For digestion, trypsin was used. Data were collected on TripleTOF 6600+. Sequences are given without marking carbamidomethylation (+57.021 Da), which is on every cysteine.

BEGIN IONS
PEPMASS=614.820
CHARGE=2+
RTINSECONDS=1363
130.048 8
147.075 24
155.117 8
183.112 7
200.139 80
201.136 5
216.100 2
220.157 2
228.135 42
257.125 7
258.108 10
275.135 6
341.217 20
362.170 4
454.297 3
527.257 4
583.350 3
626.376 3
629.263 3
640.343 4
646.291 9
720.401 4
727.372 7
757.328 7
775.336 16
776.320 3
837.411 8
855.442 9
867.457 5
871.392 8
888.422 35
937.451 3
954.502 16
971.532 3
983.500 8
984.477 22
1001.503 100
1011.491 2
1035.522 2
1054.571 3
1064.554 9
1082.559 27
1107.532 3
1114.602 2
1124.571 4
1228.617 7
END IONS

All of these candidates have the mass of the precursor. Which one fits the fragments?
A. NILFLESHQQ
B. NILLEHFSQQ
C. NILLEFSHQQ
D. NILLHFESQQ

Option B.

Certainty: 99%
Fragment matches:
1001.503  y8
200.139  a2
228.135  b2
888.422  y7
1082.559  b9
147.075  y1
984.477  y8-NH3
341.217  b3
775.336  y6
954.502  b8
258.108  y2-NH3
646.291  y5
1064.554  b9-H2O
871.392  y7-NH3
130.048  y1-NH3
983.500  y8-H2O
257.125  y2-H2O
757.328  y6-H2O
275.135  y2
867.457  b7
362.170  y3
527.257  internal LEHF
720.401  b6
583.350  b5
1054.571  a9
629.263  y5-NH3
454.297  b4
1114.602  y9